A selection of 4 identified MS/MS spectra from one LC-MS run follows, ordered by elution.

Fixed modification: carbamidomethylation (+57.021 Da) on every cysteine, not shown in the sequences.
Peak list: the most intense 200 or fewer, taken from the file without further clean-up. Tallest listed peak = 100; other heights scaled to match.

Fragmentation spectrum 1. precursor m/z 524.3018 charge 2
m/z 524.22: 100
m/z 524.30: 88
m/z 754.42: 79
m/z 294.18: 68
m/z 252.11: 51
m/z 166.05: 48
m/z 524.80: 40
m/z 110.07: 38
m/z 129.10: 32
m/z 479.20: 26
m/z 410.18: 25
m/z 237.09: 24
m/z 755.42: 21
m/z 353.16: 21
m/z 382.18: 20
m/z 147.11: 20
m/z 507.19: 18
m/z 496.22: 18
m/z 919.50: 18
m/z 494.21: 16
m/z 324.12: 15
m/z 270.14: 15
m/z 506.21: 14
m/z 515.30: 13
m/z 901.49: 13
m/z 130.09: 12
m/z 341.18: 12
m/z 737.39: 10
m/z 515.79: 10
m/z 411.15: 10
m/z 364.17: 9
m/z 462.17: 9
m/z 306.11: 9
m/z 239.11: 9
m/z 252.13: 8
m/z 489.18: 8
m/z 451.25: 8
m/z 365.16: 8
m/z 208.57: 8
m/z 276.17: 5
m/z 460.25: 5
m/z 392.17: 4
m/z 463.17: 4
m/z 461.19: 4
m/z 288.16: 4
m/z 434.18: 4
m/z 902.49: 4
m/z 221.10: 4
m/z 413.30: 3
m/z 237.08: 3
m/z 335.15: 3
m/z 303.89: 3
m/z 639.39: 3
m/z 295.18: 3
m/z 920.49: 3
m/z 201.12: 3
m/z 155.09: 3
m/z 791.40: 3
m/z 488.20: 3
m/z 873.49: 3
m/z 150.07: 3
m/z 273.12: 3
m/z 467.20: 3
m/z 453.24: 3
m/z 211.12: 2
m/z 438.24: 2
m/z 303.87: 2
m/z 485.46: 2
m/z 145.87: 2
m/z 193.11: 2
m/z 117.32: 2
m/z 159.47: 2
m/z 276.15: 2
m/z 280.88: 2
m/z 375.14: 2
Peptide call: KKRPEDFK (prob. 0.99)
Explained intensity: 43%
Assignments:
y1-H2O: 129.10
y1-NH3: 130.09
y1: 147.11
y2-H2O: 276.17
y2: 294.18
y2 isotope: 295.18
b3: 413.30
b7²⁺: 451.25
y7²⁺: 460.25
precursor-H2O²⁺: 515.30
precursor-NH3²⁺: 515.79
precursor²⁺: 524.30
precursor²⁺ isotope: 524.80
b5: 639.39
b6-NH3: 737.39
b6: 754.42
b6 isotope: 755.42
y6: 791.40
a7: 873.49
b7: 901.49
b7 isotope: 902.49
y7: 919.50

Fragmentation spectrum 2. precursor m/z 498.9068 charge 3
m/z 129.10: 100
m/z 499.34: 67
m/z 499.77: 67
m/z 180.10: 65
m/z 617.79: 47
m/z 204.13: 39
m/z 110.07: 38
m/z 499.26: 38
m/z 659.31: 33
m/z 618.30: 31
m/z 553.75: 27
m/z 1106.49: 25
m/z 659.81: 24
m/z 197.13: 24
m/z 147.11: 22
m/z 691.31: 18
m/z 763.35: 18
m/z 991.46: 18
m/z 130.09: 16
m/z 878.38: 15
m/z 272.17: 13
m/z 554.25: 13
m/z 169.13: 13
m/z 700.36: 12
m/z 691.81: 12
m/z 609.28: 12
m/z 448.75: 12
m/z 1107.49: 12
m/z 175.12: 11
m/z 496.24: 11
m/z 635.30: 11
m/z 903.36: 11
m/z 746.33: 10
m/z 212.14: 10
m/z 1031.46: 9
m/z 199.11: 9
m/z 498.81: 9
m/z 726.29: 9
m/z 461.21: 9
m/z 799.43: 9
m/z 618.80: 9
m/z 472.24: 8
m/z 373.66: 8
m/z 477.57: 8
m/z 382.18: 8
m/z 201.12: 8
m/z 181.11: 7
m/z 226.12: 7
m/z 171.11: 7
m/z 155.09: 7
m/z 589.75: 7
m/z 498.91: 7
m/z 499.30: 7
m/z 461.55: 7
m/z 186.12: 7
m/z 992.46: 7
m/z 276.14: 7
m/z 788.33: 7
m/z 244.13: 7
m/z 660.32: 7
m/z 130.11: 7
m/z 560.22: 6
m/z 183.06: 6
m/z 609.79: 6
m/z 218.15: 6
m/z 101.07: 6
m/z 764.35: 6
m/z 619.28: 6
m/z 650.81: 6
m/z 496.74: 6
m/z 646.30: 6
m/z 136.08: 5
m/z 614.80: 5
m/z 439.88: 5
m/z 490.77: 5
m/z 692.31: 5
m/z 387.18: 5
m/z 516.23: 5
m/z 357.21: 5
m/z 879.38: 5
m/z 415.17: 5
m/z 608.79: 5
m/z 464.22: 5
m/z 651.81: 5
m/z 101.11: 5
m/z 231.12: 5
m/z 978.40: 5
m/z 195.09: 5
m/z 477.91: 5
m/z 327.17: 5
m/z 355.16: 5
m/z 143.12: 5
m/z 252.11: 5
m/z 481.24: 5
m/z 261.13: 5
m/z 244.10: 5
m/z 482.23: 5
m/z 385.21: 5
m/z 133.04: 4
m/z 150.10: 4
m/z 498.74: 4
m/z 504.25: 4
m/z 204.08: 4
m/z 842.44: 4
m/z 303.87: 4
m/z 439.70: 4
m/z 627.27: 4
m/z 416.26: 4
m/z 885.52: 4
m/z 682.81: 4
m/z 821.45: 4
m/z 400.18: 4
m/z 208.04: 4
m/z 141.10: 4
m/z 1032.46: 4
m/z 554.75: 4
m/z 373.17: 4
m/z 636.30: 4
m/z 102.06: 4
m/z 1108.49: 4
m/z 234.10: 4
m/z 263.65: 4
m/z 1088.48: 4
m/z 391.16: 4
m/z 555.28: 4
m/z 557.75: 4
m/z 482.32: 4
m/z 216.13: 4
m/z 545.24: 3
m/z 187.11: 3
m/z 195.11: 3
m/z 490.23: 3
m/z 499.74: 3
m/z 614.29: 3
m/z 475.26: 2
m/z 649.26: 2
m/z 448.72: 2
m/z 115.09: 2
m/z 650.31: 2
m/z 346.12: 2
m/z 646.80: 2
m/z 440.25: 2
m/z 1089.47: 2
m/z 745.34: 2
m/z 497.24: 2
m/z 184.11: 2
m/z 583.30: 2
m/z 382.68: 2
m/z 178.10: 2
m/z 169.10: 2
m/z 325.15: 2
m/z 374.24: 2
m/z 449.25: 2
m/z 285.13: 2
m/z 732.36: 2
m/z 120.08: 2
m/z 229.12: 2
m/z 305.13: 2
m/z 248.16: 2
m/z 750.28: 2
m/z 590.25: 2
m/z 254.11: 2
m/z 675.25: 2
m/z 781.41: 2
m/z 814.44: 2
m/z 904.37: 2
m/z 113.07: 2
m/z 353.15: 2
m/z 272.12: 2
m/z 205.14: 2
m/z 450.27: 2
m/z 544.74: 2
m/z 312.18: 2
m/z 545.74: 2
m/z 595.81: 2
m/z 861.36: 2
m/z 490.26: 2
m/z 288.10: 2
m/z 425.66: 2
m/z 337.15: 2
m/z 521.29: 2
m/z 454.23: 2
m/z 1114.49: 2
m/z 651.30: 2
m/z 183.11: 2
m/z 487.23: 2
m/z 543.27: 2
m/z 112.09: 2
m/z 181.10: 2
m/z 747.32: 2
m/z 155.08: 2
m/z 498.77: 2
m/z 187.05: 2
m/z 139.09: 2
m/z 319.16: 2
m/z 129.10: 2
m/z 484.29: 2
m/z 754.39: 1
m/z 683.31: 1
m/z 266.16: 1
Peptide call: IM[+15.9949]KDLDQCRDGK (prob. 0.99)
Explained intensity: 49% | Protein: Protein S100-A10 (S100A10, P60903) | Residues: 55-66
Assignments:
immonium Q: 101.07
immonium K: 101.11
immonium R-NH3: 112.09
y1-H2O: 129.10
y1-NH3: 130.09
y1-H2O isotope: 130.11
immonium C(cam): 133.04
y1: 147.11
y2-H2O: 186.12
y2-NH3: 187.11
b3²⁺: 195.11
b2-CH4SO: 197.13
y2: 204.13
y2 isotope: 205.14
b2: 261.13
y3: 319.16
KDL internal: 357.21
y6-H2O²⁺: 373.17
y6-NH3²⁺: 373.66
y6²⁺: 382.18
y6²⁺ isotope: 382.68
M[+15.9949]KD internal: 391.16
y7²⁺: 439.70
b4-CH4SO: 440.25
y11³⁺: 461.21
y11³⁺ isotope: 461.55
KDLD internal: 472.24
y4: 475.26
precursor-CH4SO³⁺: 477.57
precursor-CH4SO³⁺ isotope: 477.91
y8²⁺: 496.24
y8²⁺ isotope: 496.74
y8²⁺ 2nd isotope: 497.24
precursor³⁺: 498.91
b4: 504.25
y9-H2O²⁺: 544.74
y9-NH3²⁺: 545.24
y9-NH3²⁺ isotope: 545.74
y9²⁺: 553.75
y9²⁺ isotope: 554.25
y9²⁺ 2nd isotope: 554.75
DQCR internal: 560.22
y10-H2O²⁺: 608.79
y10-NH3²⁺: 609.28
y10-NH3²⁺ isotope: 609.79
y10²⁺: 617.79
y10²⁺ isotope: 618.30
y10²⁺ 2nd isotope: 618.80
y5: 635.30
y5 isotope: 636.30
y11-CH4SO²⁺: 659.31
y11-CH4SO²⁺ isotope: 659.81
y11-CH4SO²⁺ 2nd isotope: 660.32
y11²⁺: 691.31
y11²⁺ isotope: 691.81
y11²⁺ 2nd isotope: 692.31
b6: 732.36
y6-H2O: 745.34
y6-NH3: 746.33
y6: 763.35
y6 isotope: 764.35
y7-NH3: 861.36
y7: 878.38
y7 isotope: 879.38
y8: 991.46
y8 isotope: 992.46
y9-H2O: 1088.48
y9-NH3: 1089.47
y9: 1106.49
y9 isotope: 1107.49
y9 2nd isotope: 1108.49

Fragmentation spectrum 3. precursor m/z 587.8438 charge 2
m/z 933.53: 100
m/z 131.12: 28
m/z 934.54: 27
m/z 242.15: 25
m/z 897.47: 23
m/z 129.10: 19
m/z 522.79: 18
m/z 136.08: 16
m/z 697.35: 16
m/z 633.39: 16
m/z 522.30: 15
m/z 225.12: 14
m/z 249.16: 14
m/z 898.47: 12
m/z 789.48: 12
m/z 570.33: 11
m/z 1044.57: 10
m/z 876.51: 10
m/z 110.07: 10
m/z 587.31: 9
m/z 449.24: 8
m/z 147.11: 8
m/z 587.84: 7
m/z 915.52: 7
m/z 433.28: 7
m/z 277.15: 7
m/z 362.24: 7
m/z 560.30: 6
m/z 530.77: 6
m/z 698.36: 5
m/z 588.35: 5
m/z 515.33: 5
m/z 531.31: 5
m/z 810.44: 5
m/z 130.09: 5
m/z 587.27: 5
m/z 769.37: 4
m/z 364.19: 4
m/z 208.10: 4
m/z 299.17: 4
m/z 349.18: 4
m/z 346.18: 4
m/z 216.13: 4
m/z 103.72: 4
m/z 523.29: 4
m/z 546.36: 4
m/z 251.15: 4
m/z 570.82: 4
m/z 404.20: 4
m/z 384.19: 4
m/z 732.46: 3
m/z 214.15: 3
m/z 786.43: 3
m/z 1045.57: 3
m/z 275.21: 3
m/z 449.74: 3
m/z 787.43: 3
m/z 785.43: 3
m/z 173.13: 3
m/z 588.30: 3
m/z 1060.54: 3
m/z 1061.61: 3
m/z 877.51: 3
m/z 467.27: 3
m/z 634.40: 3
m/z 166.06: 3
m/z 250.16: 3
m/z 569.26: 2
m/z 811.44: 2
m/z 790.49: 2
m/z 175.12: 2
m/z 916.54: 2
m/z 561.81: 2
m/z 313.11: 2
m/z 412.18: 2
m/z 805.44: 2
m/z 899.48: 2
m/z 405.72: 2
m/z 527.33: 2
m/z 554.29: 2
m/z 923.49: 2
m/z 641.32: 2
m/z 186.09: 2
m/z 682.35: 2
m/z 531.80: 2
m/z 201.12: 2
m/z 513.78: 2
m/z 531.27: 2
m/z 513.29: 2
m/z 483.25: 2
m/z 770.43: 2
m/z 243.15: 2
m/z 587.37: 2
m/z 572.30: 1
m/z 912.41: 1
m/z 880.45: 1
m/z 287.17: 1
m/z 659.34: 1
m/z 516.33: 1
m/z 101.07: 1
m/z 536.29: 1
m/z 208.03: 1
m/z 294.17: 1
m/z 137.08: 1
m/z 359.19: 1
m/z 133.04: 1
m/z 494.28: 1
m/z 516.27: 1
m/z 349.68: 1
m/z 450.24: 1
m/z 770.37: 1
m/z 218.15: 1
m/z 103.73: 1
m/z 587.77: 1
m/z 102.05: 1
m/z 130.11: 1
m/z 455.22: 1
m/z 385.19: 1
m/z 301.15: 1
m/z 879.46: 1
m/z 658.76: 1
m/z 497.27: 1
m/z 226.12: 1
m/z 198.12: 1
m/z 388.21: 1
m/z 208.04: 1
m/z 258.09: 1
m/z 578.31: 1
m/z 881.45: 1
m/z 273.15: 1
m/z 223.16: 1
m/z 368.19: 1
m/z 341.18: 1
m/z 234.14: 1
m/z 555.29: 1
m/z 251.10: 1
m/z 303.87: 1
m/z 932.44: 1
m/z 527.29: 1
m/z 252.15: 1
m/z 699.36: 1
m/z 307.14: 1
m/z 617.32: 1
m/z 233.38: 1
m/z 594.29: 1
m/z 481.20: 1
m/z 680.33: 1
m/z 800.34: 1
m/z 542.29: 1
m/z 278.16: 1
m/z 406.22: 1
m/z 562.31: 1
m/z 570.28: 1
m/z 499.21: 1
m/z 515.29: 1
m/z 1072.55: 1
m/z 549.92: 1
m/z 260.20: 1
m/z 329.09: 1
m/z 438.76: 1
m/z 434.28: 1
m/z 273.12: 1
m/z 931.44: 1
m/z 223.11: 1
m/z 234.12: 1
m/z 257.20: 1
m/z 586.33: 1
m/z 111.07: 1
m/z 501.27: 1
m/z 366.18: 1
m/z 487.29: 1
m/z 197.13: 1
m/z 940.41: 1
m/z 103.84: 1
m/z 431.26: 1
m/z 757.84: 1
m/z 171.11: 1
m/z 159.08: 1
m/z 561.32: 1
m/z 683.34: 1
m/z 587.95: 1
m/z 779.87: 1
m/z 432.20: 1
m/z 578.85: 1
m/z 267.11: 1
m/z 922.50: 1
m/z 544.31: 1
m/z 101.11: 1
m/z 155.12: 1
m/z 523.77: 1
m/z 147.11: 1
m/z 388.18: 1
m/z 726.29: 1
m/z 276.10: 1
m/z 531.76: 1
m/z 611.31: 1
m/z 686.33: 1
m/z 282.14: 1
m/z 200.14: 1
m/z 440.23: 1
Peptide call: LQGSGVSLASKK (prob. 0.99)
Explained intensity: 51% | Protein: Neuroblast differentiation-associated protein AHNAK (AHNAK, Q09666) | Residues: 5848-5859
Assignments:
immonium Q: 101.07
immonium K: 101.11
y1-H2O: 129.10
y1-NH3: 130.09
y1-H2O isotope: 130.11
y1: 147.11
AS internal: 159.08
SL-CO internal: 173.13
QG internal: 186.09
SK-H2O internal: 198.12
SL internal: 201.12
a2: 214.15
SK internal: 216.13
b2-NH3: 225.12
b2: 242.15
b2 isotope: 243.15
y2-H2O: 257.20
QGS internal: 273.12
y2: 275.21
b3-NH3: 282.14
ASK internal: 287.17
b3: 299.17
GSGV internal: 301.15
SLAS internal: 359.19
y3: 362.24
b4-H2O: 368.19
y4: 433.28
y4 isotope: 434.28
y9²⁺: 438.76
y10²⁺: 467.27
y11-H2O²⁺: 522.30
y11-NH3²⁺: 522.79
y11-NH3²⁺ isotope: 523.29
b6: 542.29
y5: 546.36
precursor²⁺: 587.84
precursor²⁺ isotope: 588.35
b7-H2O: 611.31
y6: 633.39
y6 isotope: 634.40
y7: 732.46
y8: 789.48
y8 isotope: 790.49
y9: 876.51
y9 isotope: 877.51
y10-H2O: 915.52
y10-H2O isotope: 916.54
y10: 933.53
y10 isotope: 934.54
y11-NH3: 1044.57
y11-NH3 isotope: 1045.57

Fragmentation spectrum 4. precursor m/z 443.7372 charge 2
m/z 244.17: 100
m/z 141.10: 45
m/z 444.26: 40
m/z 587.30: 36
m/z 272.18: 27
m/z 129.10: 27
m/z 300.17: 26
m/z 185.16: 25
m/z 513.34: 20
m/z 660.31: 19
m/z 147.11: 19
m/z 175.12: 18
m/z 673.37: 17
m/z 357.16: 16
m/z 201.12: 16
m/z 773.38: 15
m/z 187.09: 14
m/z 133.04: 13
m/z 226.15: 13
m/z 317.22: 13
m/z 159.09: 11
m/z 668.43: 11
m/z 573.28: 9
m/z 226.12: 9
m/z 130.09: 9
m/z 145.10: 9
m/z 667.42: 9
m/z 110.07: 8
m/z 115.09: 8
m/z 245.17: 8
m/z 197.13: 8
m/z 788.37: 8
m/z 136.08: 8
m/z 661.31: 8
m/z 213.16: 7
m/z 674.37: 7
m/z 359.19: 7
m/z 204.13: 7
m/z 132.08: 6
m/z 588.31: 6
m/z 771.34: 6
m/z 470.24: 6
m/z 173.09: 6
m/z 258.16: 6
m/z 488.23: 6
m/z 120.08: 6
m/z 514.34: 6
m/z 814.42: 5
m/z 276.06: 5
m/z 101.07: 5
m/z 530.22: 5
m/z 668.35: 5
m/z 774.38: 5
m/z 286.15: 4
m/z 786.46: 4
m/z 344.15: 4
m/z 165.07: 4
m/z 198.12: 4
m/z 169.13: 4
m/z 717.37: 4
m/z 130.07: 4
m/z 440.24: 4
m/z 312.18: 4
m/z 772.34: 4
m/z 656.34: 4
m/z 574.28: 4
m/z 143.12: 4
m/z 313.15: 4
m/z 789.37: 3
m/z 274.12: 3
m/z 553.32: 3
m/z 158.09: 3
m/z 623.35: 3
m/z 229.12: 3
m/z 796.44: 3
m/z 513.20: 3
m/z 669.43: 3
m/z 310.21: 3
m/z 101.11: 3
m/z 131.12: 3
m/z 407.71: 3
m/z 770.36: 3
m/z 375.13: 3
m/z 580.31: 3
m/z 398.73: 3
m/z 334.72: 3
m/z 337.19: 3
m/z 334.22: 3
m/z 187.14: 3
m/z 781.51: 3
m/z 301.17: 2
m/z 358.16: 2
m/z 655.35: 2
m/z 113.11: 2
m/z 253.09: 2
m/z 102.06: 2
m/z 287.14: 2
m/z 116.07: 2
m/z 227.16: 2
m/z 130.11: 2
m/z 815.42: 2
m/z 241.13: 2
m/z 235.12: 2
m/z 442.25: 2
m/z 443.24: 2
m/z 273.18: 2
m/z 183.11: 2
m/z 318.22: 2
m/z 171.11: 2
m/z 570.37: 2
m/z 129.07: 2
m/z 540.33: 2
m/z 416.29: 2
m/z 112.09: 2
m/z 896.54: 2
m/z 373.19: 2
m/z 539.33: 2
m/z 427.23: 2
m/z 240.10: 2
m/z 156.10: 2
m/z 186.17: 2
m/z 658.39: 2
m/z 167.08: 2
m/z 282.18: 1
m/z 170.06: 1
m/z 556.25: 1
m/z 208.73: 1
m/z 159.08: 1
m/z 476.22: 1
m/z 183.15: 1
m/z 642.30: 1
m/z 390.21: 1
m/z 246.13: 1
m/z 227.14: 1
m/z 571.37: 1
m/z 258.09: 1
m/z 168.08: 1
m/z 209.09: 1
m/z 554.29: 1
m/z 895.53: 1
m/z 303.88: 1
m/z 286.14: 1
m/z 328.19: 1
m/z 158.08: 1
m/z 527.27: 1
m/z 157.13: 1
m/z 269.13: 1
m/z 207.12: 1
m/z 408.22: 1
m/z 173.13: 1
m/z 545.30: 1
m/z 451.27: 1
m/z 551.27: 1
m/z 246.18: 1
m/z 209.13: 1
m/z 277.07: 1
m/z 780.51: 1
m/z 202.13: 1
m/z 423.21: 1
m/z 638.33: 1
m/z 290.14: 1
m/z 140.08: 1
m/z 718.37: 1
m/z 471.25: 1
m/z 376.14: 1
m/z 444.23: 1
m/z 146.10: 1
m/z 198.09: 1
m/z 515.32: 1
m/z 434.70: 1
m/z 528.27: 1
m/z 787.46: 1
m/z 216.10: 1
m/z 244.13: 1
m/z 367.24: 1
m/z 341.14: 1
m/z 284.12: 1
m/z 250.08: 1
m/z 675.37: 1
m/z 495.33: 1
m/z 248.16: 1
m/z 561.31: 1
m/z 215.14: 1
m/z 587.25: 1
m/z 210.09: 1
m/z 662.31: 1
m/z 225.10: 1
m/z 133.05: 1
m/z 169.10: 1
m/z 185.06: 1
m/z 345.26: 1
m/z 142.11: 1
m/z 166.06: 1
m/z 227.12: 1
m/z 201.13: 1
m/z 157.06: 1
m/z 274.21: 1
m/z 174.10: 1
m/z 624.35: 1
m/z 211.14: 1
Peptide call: LWVEDPK (prob. 0.99)
Explained intensity: 34%
Assignments:
immonium K: 101.11
immonium E: 102.06
y1-H2O: 129.10
y1-NH3: 130.09
y1-H2O isotope: 130.11
y1: 147.11
immonium W: 159.09
y2-H2O: 226.15
y2-NH3: 227.14
y2-H2O isotope: 227.16
y2: 244.17
y2 isotope: 245.17
a2: 272.18
a2 isotope: 273.18
b2: 300.17
b2 isotope: 301.17
VED internal: 344.15
y3: 359.19
y4: 488.23
WVED internal: 530.22
y5: 587.30
y5 isotope: 588.31
y6: 773.38
y6 isotope: 774.38

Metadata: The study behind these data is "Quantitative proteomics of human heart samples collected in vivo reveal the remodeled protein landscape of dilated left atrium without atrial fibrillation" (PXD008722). Source organism: Homo sapiens. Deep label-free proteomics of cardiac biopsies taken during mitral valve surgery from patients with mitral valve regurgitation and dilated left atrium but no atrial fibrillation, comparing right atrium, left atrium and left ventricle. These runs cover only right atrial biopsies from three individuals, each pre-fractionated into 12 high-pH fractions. Experimental condition: material: right atrium biopsy; clinical group: mitral valve regurgitation; fraction: 1. The digesting enzyme was trypsin. The instrument was Q Exactive, and the fragmentation method was HCD.